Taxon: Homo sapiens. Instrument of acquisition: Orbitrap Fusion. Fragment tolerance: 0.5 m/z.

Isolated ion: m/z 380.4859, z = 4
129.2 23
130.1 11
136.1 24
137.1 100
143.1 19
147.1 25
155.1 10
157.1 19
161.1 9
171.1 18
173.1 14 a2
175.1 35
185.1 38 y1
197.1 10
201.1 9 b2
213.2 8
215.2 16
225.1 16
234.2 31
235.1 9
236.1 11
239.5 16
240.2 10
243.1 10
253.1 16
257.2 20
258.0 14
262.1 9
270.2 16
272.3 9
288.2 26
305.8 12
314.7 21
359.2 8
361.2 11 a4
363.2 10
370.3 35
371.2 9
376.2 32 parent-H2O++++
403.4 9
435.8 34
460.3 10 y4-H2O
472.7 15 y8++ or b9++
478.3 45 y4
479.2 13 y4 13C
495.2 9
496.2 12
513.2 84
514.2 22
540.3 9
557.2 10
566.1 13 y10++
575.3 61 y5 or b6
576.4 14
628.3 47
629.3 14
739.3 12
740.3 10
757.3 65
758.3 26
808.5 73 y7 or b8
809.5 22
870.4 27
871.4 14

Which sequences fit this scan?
{"ISSTSVK[+8.0142]PK[+8.0142]PPPVR[+10.0083]": 0.99}